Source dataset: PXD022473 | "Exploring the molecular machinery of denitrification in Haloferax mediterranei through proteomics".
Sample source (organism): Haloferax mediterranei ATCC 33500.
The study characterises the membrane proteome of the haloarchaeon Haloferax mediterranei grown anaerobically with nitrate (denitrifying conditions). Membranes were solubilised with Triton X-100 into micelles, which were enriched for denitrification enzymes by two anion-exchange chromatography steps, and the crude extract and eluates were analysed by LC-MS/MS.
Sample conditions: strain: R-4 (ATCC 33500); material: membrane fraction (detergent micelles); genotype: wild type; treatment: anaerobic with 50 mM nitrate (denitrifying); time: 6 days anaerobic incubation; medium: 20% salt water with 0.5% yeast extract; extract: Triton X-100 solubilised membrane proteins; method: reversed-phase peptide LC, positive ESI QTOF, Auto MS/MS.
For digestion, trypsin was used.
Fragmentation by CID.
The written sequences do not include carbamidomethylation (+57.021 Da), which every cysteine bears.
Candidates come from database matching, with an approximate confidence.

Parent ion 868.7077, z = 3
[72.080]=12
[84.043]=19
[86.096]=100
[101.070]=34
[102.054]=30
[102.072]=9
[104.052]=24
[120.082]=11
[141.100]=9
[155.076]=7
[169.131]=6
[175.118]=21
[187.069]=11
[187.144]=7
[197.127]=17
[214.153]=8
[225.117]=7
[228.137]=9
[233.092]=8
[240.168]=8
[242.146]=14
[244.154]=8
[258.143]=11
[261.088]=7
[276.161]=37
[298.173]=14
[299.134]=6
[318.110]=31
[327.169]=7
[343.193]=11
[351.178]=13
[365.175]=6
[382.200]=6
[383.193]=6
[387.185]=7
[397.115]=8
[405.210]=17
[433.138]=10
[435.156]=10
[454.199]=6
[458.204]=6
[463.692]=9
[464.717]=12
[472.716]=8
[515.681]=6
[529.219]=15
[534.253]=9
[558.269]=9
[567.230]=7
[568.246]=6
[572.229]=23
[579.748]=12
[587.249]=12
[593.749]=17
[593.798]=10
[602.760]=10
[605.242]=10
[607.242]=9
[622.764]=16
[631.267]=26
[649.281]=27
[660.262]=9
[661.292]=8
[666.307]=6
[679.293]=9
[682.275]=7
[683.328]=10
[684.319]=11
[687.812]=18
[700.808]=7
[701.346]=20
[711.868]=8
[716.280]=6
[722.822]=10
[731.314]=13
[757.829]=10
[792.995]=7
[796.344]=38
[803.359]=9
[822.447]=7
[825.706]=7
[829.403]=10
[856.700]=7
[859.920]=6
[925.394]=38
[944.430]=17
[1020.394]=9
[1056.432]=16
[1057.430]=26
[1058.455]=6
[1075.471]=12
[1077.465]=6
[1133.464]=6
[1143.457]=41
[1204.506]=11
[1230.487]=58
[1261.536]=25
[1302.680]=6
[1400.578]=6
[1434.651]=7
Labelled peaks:
  175.12 y(1) +R
  276.16 y(2) +T
  405.21 y(3) +E
  534.25 y(4) +E
  649.28 y(5) +D
  796.34 y(6) +F
  925.39 y(7) +E
  1056.43 y(8) +M
  1143.46 y(9) +S
  572.23 y(9)++
  1230.49 y(10) +S
  1400.58 y(12) +GL
  700.81 y(12)++
  242.15 b(2) +QL
  343.19 b(3) +T
  701.35 b(7)
  829.40 b(8) +Q
  944.43 b(9) +D
  1075.47 b(10) +M
  1204.51 b(11) +E
  1261.54 b(12) +G
  631.27 y(5)-H2O
  454.20 y(7)-H2O++
  607.24 y(10)-NH3++
  383.19 b(4)-NH3
  683.33 b(7)-H2O
  684.32 b(7)-NH3
  1058.46 b(10)-NH3
  101.07 a(1)
  214.15 a(2)
  258.14 internal-GLS
  261.09 internal-ME
  318.11 internal-MEG
  387.19 internal-EGLS
  433.14 internal-DMEG
  435.16 internal-SSME
  72.08 imm(V)
  84.04 imm(E-H2O)
  86.10 imm(L/I)
  102.05 imm(E)
  104.05 imm(M)
  120.08 imm(F)
  102.07 a(1) isotope
Peptide candidates:
* QLTGSDVQDMEGLSSMEFDEETR | very high
Formula: C105H166N28O45S2; Monoisotopic mass: 2603.1003 Da; Intensity explained: 62%; Bonds covered: 18 of 22; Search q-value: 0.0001; Source protein: Phosphoesterase (hflC, I3R2N0); Location: 291-313; Neutral mass: 2603.101 Da; Residues whose order the peaks leave open: Q1-L2, G4-V7